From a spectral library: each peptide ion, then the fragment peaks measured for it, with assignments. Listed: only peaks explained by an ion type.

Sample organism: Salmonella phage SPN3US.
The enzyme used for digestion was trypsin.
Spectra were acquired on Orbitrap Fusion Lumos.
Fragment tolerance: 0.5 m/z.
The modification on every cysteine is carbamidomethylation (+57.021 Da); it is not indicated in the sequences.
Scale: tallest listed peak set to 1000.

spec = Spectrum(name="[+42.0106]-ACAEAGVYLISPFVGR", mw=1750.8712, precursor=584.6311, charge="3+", data=[(120.13, 359, "imm. F"), (136.09, 752, "imm. Y"), (175.15, 212, "y1"), (274.10, 126, "b2"), (288.30, 322, "y5^2"), (474.19, 222, "b4"), (478.29, 173, "y4"), (545.17, 167, "b5"), (575.28, 847, "y5"), (576.22, 172, "y5 13C"), (602.20, 458, "b6"), (662.31, 1000, "y6"), (663.28, 163, "y6 13C"), (673.22, 180, "a7"), (701.26, 566, "b7"), (775.38, 636, "y7"), (776.36, 128, "y7 13C"), (888.51, 197, "y8")])
Reliability: 90%

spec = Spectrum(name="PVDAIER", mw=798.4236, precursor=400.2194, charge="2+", data=[(158.17, 23, "y1-NH3"), (169.15, 774, "a2"), (175.12, 192, "y1"), (197.18, 132, "b2"), (286.16, 35, "y2-H2O"), (287.18, 92, "y2-NH3"), (304.25, 32, "y2"), (312.19, 74, "b3"), (383.21, 40, "b4"), (417.24, 54, "y3"), (488.26, 411, "y4"), (489.26, 12, "y4 13C"), (586.23, 40, "y5-NH3"), (603.28, 1000, "y5"), (604.17, 56, "y5 13C"), (702.34, 545, "y6"), (703.36, 25, "y6 13C")])
Reliability: 99%

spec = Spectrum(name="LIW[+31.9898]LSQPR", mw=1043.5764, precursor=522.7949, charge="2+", data=[(157.20, 75, "y1-H2O"), (175.16, 143, "y1"), (199.15, 851, "a2"), (227.21, 240, "b2"), (244.32, 121, "y4^2"), (255.11, 76, "y2-NH3"), (272.19, 178, "y2"), (400.28, 103, "y3"), (445.25, 210, "b3"), (466.27, 102, "y7^2"), (487.29, 450, "y4"), (513.74, 96, "precursor-H2O^2"), (558.32, 64, "b4"), (600.33, 400, "y5"), (800.45, 148, "y6-H2O"), (818.41, 1000, "y6"), (819.37, 78, "y6 13C"), (931.48, 276, "y7")])
Reliability: 90%